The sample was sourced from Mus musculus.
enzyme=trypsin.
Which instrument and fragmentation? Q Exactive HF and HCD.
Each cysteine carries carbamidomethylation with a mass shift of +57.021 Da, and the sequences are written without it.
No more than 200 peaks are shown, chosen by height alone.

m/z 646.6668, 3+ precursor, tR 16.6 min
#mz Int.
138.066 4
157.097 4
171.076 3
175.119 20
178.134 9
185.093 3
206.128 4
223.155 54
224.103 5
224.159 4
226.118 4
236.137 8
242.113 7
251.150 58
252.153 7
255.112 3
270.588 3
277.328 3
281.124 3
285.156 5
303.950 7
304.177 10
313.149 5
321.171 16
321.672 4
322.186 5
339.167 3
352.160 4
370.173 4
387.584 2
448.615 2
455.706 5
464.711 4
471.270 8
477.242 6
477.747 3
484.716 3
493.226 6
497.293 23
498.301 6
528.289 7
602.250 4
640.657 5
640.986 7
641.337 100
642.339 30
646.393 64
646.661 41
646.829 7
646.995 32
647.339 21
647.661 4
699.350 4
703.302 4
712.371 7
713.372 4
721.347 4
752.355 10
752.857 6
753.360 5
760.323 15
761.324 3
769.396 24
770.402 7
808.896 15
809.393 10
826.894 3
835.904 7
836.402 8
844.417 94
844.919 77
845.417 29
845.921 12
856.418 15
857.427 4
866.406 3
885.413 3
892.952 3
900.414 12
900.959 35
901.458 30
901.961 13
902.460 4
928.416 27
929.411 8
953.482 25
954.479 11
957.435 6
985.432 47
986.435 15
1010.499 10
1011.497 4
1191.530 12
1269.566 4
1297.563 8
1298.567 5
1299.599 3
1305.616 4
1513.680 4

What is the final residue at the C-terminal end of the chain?
Arginine, i.e. R.

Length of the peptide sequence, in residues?
Its length is 17 residues.

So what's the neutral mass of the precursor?
It is 1936.979 Da, since (m/z − 1.00728) × 3 gives that value.

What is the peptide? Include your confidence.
{"HLALSNNFRGESDGHKR": 0.90}

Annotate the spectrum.
y1 175.119; a2 223.155; a2 iso1 224.159; b2 251.150; b2 iso1 252.153; b3-H2O 304.177; b3 322.186; y4 497.293; prec-H2O^3 640.657; prec-NH3^3 640.986; prec^3 646.661; prec^3 iso1 646.995; y6 699.350; b13^2 721.347; y13^2 752.355; y13^2 iso1 752.857; y13^2 iso2 753.360; y14^2 808.896; y14^2 iso1 809.393; y15-NH3^2 835.904; y15-NH3^2 iso1 836.402; y15^2 844.417; y15^2 iso1 844.919; y15^2 iso2 845.417; y15^2 iso3 845.921; y8 885.413; y16^2 900.959; y16^2 iso1 901.458; y16^2 iso2 901.961; y16^2 iso3 902.460

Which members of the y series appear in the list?
y1, y4, y6, y8, y13, y14, y15 and y16.

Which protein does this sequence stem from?
Titin (Ttn, A2ASS6), residues 2664 to 2680.

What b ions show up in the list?
b2, b3 and b13.

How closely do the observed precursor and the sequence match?
We calculate m/z 646.6611, so the error is +8.7 ppm.